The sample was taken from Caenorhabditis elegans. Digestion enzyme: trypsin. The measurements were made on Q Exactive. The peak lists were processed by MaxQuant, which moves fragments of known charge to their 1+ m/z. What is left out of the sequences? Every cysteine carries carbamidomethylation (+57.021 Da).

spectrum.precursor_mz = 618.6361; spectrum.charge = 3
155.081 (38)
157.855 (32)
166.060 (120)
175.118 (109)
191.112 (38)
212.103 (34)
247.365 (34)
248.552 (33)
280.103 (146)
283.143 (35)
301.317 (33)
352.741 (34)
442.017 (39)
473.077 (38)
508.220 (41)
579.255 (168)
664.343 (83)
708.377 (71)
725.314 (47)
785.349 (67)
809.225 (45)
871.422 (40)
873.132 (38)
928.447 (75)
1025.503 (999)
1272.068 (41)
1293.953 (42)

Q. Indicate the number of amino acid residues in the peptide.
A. Length: 16 residues.

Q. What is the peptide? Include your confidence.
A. {"(+27.99)-HNIDAIHPGYGFLSER": "fairly confident"}

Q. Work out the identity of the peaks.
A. 155.081 [internal PG] | 166.060 [b1] | 175.118 [y1] | 280.103 [b2] | 508.220 [b4] | 579.255 [b5] | 708.377 [y6] | 871.422 [y7] | 928.447 [y8] | 1025.503 [y9]

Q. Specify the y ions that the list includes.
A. y1, y6, y7, y8 and y9.

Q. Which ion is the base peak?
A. The ion at m/z 1025.503 is y9, corresponding to the last 9 residues (PGYGFLSER), charge 1+.

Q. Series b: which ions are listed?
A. b1, b2, b4 and b5.